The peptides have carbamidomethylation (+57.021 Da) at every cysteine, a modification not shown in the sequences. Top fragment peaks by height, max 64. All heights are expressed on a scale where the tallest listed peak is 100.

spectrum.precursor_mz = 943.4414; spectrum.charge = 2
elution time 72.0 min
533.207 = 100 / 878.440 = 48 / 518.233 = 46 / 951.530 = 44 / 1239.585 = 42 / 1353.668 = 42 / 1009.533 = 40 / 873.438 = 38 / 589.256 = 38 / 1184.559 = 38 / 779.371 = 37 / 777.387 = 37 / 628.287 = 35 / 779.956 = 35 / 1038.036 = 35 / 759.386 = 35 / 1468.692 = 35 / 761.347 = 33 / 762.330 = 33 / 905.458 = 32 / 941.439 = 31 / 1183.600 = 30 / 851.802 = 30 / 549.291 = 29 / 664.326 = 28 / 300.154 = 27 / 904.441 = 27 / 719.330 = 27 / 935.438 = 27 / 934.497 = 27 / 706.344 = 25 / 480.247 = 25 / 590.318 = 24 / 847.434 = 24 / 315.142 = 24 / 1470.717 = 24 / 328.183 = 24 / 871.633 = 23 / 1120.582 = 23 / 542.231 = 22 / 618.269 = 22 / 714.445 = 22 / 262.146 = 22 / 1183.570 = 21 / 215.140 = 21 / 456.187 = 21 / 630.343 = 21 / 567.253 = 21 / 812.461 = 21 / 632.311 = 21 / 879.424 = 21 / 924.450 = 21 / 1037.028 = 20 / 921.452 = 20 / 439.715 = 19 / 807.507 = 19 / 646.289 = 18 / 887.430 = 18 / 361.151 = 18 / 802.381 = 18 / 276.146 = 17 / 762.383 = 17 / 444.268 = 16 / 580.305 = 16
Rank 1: [+42.0106]-MMLDLGPFSDEKFDAK
Estimated confidence: 0.90
Modified residues: acetylation on the N-terminus
Theoretical neutral mass: 1884.8638 Da
Mass error: +2.4 ppm
Cleavages seen: 5 of 15
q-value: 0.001
Neutral mass: 1884.868 Da
Residues whose order the peaks leave open: M1-L3, P7-K12, F13-K16
Fragment ions:
- 480.247: y4
- 533.207: b4
- 590.318: y5-18
- 628.287: b5-18
- 646.289: b5
- 1183.570: y10
- 1353.668: y12
- 1468.692: y13

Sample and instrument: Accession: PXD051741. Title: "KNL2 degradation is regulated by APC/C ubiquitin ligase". Material from Arabidopsis thaliana was analysed. The enzyme used for digestion was trypsin. Spectrometer: maXis.